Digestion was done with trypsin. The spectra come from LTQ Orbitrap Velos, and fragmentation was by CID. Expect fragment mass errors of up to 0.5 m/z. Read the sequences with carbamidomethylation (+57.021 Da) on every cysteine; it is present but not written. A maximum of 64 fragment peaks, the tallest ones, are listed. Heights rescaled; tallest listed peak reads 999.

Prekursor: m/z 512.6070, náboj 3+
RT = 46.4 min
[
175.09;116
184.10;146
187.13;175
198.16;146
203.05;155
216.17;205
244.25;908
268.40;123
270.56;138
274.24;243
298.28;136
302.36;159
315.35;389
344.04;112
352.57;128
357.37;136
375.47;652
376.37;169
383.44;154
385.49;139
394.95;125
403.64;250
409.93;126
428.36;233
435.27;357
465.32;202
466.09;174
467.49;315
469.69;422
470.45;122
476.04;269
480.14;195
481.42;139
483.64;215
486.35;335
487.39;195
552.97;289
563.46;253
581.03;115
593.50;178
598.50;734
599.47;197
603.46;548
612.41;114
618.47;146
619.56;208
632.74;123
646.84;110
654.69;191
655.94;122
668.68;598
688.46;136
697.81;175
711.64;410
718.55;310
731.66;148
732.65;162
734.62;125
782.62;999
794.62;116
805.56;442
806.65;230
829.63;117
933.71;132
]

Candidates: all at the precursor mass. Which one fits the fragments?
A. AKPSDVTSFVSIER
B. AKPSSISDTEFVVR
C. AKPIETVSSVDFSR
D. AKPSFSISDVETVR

D = AKPSFSISDVETVR.

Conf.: 99%
Explained peaks:
- y2, 274.24
- y5++, 302.36
- y3-H2O or b7-H2O++, 357.37
- y3, 375.47
- y3 isotope, 376.37
- y7++, 403.64
- b8++, 409.93
- b9++, 467.49
- y4-H2O, 486.35
- y5, 603.46
- b6, 618.47
- y12++, 668.68
- y6, 718.55
- y7, 805.56
- y7 isotope, 806.65